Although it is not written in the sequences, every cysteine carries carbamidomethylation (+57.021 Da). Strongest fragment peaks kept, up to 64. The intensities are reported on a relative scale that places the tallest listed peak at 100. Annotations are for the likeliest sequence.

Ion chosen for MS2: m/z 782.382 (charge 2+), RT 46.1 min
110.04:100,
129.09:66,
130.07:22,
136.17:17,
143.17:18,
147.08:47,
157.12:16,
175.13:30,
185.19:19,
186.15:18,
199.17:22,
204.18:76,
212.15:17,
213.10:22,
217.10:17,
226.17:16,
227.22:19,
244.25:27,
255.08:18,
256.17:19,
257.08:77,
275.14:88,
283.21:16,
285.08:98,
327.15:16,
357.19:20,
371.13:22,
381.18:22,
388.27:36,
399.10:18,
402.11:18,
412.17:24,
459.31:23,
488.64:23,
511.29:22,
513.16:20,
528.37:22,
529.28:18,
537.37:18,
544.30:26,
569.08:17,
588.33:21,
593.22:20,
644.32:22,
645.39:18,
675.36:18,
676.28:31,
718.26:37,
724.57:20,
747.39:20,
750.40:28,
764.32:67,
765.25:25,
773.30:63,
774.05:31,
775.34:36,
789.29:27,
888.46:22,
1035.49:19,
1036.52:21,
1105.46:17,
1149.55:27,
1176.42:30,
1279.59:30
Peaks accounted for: {"y1 +K": 147.08, "y2 +G": 204.18, "y3 +A": 275.14, "y4 +I": 388.27, "y5 +A": 459.31, "y6 +E": 588.33, "y7 +S": 675.36, "y8 +N": 789.29, "y9 +V": 888.46, "y12 +NNY": 1279.59, "b2 +HF": 285.08, "b3 +N": 399.10, "b4 +N": 513.16, "b5 +Y": 676.28, "b6 +V": 775.34, "b8^2 +NS": 488.64, "b9 +E": 1105.46, "b10 +A": 1176.42, "y1-H2O": 129.09, "b3-H2O": 381.18, "a2": 257.08, "a3": 371.13, "a6": 747.39, "precursor-H2O^2": 773.30, "imm Y": 136.17}
Peptide call: HFNNYVNSEAIAGK
Probability correct: 0.99
Monoisotopic mass: 1562.7478 Da | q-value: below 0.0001 | Measured neutral mass: 1562.749 Da | Order not shown by the fragments: H1-F2

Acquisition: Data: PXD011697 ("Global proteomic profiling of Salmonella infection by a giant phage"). The sample originates from Salmonella phage SPN3US. Sample details: material: cells; medium: M9CA medium with glucose. Cleaved with trypsin. Data acquired on Orbitrap Fusion Lumos. MS2 resolution: low (0.5 m/z tolerance).